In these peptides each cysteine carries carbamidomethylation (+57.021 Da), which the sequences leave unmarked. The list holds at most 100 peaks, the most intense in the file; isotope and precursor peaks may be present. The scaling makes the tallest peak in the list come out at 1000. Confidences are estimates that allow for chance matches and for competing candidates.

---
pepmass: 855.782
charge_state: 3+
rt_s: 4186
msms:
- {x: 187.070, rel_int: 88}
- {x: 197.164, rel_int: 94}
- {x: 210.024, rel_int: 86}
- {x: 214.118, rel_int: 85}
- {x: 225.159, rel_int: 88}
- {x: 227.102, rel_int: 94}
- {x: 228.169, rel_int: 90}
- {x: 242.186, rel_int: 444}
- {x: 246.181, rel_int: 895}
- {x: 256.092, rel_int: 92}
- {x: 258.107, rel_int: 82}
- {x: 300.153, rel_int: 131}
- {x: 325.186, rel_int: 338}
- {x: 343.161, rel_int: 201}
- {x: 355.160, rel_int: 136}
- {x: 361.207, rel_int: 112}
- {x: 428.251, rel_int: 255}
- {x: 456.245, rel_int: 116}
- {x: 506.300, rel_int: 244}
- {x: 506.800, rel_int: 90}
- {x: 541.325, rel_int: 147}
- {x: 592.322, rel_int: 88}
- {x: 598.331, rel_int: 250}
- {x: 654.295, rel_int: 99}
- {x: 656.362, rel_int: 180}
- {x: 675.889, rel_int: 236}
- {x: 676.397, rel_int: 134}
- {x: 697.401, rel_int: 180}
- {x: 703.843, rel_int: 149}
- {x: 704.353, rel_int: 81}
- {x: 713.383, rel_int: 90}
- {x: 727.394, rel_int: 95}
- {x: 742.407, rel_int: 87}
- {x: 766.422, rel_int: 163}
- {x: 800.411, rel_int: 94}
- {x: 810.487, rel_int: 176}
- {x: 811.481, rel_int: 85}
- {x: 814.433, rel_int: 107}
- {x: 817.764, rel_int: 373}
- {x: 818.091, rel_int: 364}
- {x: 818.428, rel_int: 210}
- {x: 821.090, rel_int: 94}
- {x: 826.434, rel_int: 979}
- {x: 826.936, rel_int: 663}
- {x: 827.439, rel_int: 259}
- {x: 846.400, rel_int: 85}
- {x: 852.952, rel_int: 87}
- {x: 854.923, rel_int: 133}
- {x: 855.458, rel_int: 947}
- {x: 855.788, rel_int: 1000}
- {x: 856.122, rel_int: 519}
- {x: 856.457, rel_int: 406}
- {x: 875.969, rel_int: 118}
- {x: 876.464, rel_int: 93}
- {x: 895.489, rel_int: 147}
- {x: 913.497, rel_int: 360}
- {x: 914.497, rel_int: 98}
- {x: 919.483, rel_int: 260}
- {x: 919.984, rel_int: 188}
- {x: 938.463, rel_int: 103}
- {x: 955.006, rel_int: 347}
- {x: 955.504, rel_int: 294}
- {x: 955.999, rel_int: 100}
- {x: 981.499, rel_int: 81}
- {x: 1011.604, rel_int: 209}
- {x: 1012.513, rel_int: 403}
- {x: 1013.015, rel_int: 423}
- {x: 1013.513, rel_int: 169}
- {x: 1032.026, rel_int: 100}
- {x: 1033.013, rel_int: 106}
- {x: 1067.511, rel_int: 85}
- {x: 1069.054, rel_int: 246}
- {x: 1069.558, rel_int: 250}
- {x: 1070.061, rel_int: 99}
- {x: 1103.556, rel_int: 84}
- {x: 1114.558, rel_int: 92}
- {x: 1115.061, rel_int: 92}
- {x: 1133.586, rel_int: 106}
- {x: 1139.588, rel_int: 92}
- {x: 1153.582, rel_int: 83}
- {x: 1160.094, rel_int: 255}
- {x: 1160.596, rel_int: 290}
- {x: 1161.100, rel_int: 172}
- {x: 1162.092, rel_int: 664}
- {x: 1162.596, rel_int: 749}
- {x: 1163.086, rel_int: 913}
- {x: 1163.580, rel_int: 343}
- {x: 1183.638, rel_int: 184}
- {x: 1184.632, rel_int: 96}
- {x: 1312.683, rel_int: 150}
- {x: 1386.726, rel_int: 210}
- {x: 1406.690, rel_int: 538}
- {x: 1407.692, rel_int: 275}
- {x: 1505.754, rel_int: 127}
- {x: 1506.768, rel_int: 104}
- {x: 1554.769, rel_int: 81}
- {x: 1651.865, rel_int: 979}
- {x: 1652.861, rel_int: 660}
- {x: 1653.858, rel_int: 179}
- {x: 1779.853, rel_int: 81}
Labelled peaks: [(187.070, "internal-GE"), (225.159, "b2-NH3"), (227.102, "internal-PE"), (228.169, "y2-H2O"), (242.186, "b2"), (246.181, "y2"), (300.153, "internal-GEI"), (325.186, "internal-PQV"), (343.161, "internal-QVD"), (361.207, "y3"), (428.251, "b4"), (506.300, "y9++"), (506.800, "y9++ iso1"), (541.325, "b5"), (592.322, "y11++"), (656.362, "b6"), (713.383, "y13++"), (727.394, "b7"), (742.407, "y7"), (814.433, "b8"), (817.764, "y23+++"), (818.091, "y23+++ iso1"), (818.428, "y23+++ iso2"), (826.434, "y15++"), (826.936, "y15++ iso1"), (827.439, "y15++ iso2"), (855.458, "p+++"), (855.788, "p+++ iso1"), (856.122, "p+++ iso2"), (856.457, "p+++ iso3"), (875.969, "y16++"), (876.464, "y16++ iso1"), (895.489, "b9-H2O"), (913.497, "b9"), (914.497, "b9 iso1"), (919.483, "y17++"), (919.984, "y17++ iso1"), (955.006, "y18++"), (955.504, "y18++ iso1"), (955.999, "y18++ iso2"), (1011.604, "y9"), (1012.513, "y19++"), (1013.015, "y19++ iso1"), (1013.513, "y19++ iso2"), (1069.054, "y20++"), (1069.558, "y20++ iso1"), (1070.061, "y20++ iso2"), (1133.586, "y21++"), (1139.588, "b11"), (1153.582, "y22-NH3++"), (1160.094, "b22++"), (1160.596, "b22++ iso1"), (1161.100, "b22++ iso2"), (1162.092, "y22++"), (1162.596, "y22++ iso1"), (1183.638, "y11"), (1184.632, "y11 iso1"), (1312.683, "y12"), (1651.865, "y15"), (1652.861, "y15 iso1"), (1653.858, "y15 iso2")]
Matches: {"LKGEIDASVPELEGDLRGPQVDVK isolated at M+1": "highly likely, 90%"}
Mods: none
Elemental formula: C111H186N30O39
Backbone bonds with an ion: 16 of 23
Taxon: Homo sapiens

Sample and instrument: Sample species: Homo sapiens. The sample: material: lung tissue; clinical group: adjacent non-malignant lung tissue; method: nanoLC-MS/MS, Q Exactive Plus, data-dependent, label-free. The peptides result from digestion with trypsin. Fragmentation was done with HCD.